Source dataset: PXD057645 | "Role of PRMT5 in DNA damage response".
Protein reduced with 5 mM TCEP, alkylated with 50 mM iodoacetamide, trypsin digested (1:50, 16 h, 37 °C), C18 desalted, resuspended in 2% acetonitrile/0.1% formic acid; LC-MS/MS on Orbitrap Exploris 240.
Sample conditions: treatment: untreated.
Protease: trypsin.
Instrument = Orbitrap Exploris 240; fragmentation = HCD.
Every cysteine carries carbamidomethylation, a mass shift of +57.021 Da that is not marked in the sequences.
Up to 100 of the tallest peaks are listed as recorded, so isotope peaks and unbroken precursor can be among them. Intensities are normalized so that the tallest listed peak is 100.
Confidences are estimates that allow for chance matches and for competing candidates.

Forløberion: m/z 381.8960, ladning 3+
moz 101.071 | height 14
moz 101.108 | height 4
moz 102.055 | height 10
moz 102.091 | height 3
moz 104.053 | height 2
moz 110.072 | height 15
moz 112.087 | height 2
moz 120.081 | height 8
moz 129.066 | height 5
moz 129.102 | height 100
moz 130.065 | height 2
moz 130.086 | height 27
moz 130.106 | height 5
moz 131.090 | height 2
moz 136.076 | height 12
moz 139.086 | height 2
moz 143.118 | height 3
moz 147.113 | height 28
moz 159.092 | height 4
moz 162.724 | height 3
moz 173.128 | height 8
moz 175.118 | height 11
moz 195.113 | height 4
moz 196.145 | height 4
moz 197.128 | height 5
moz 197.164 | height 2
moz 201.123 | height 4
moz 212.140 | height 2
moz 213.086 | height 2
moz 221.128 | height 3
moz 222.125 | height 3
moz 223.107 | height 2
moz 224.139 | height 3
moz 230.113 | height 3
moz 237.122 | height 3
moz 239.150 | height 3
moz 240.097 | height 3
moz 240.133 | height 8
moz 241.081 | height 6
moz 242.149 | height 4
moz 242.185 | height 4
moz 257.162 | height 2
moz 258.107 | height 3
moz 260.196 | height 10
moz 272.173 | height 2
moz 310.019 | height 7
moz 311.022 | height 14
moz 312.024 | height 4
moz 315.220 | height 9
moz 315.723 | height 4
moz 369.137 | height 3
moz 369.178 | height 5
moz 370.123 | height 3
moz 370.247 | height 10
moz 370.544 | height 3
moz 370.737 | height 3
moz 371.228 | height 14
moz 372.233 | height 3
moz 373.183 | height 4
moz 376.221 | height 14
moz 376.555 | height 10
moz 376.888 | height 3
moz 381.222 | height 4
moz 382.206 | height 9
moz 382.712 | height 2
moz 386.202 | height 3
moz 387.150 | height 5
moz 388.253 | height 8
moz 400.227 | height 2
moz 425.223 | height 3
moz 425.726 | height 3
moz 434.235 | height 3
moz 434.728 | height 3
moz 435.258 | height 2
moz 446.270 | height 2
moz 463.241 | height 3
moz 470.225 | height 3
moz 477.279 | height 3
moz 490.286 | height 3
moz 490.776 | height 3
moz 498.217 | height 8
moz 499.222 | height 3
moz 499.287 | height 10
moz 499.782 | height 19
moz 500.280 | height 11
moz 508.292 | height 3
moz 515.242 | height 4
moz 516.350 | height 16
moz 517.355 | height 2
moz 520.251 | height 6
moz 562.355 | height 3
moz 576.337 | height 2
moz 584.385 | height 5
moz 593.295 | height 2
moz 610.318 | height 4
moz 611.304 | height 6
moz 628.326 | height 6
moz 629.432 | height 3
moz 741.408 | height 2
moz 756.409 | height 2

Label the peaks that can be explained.
y1: 147.113
y2: 260.196
y3: 388.253
y4: 516.350
y5: 629.432
y5^2+: 315.220
y8^2+: 508.292
b2: 257.162
b3: 386.202
b4: 515.242
b5: 628.326
b8^2+: 499.287
y1-H2O: 129.102
y1-NH3: 130.086
y2-H2O: 242.185
y3-H2O: 370.247
y3-NH3: 371.228
y6-H2O^2+: 370.737
y7-H2O^2+: 435.258
y8-NH3^2+: 499.782
b2-H2O: 239.150
b2-NH3: 240.133
b2-H2O^2+: 120.081
b3-NH3: 369.178
b4-NH3: 498.217
b5-H2O: 610.318
b5-NH3: 611.304
b7-NH3^2+: 434.235
b8-H2O^2+: 490.286
b8-NH3^2+: 490.776
a1: 101.108
p-NH3^3+: 376.221
internal QEE-H2O: 369.137
internal QEE: 387.150
immonium Q: 101.071
immonium E: 102.055
y1-H2O isotope: 130.106
y1-NH3 isotope: 131.090
y5^2+ isotope: 315.723
y3-NH3 isotope: 372.233
p-NH3^3+ isotope: 376.555
p-NH3^3+ 2nd isotope: 376.888
b4-NH3 isotope: 499.222
y8-NH3^2+ isotope: 500.280
y4 isotope: 517.355

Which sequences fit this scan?
  KQEELKQLK | 99%

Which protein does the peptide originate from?
Protein KRI1 homolog (KRI1, Q8N9T8), residues 346 to 354.

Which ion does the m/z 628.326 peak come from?
The signal at m/z 628.326 is annotated b5: the first 5 residues (KQEEL), charge 1+.

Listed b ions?
b2, b3, b4, b5 and b8.

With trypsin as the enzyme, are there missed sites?
2 (after K1 and K6).